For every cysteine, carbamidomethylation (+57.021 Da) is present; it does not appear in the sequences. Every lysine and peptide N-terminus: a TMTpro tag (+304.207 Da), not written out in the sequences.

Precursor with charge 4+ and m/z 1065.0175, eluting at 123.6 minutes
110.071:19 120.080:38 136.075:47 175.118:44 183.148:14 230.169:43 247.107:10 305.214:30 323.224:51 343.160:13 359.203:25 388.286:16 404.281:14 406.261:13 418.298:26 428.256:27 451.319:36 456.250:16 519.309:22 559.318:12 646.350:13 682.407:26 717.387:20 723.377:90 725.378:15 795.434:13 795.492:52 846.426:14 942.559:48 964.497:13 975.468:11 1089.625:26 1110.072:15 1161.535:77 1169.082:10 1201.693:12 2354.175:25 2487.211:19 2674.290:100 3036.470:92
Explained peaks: 175.118: y1 +R; 359.203: y3 +SP; 559.318: y5 +SI; 646.350: y6 +S; 717.387: y7 +A; 846.426: y8 +E; 975.468: y9 +E; 1161.535: y11 +GE; 406.261: b1 +T; 682.407: b3 +YL; 795.492: b4 +L; 942.559: b5 +F; 1089.625: b6 +F; 2354.175: b17; 1169.082: b17-NH3++; 110.071: imm H; 120.080: imm F; 136.075: imm Y; 305.214: intact tag
Best candidate: TYLLFFPNDEVM[Oxidation]HQNLAYYTAMLGEEEASSISPR
Est. probability: 0.75
Competing matches: TYLLFFPNDEVMHQNLAYYTAM[Oxidation]LGEEEASSISPR [0.15]
Organism: Mus musculus; Measured neutral mass: 4256.041 Da

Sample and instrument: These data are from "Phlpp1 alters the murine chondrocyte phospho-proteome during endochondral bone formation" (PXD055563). The origin of the sample is Mus musculus. Sample details: material: chondrocytes; extract: total protein (unenriched); fraction: 10. Protease used: trypsin. These spectra were measured on Orbitrap Fusion Lumos.